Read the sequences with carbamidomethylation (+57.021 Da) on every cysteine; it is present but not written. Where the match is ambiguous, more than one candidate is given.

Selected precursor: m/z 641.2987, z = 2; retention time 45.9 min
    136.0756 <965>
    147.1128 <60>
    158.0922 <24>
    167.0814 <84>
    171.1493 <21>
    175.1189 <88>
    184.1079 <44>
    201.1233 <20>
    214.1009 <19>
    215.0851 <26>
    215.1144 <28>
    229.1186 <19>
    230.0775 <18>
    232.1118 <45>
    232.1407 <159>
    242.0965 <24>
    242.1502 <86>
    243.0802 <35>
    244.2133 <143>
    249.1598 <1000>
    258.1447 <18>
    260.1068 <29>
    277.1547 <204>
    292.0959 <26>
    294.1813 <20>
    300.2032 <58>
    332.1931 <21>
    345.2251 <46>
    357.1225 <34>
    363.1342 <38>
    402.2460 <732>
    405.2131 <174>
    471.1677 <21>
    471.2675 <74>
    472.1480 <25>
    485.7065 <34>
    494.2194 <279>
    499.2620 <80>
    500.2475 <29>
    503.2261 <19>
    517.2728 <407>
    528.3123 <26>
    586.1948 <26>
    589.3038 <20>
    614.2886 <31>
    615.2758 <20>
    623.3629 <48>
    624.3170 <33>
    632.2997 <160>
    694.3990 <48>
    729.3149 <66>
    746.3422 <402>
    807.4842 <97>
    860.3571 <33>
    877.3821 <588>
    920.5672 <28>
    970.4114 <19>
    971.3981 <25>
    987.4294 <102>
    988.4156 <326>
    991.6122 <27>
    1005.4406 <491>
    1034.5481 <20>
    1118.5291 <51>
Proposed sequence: YIQMNDDGIGR
Match probability: 99%
Modifications: none
Theoretical neutral mass: 1280.5819 Da
Mass error: +0.7 ppm
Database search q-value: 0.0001
Ion assignments:
  175.12 y_1
  232.14 y_2
  345.23 y_3
  402.25 y_4
  517.27 y_5
  632.30 y_6
  746.34 y_7
  877.38 y_8
  1005.44 y_9
  503.23 y_9^2+
  1118.53 y_10
  277.15 b_2
  405.21 b_3
  158.09 y_1-NH3
  215.11 y_2-NH3
  499.26 y_5-H2O
  500.25 y_5-NH3
  614.29 y_6-H2O
  615.28 y_6-NH3
  729.31 y_7-NH3
  860.36 y_8-NH3
  987.43 y_9-H2O
  988.42 y_9-NH3
  494.22 y_9-H2O^2+
  249.16 a_2
  230.08 ND internal
  232.11 QM-CO internal
  242.15 IQ internal
  260.11 QM internal
  136.08 immonium Y

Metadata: organism=Entamoeba histolytica HM-1:IMSS. Experimental condition: strain: HM-1:IMSS; material: trophozoites; genotype: empty vector (pEhEx-HA mock); treatment: DSP crosslinking; medium: BIS medium; extract: anti-HA co-immunoprecipitation eluate. Protease for the digest: trypsin. Acquisition was done on Orbitrap Fusion Lumos.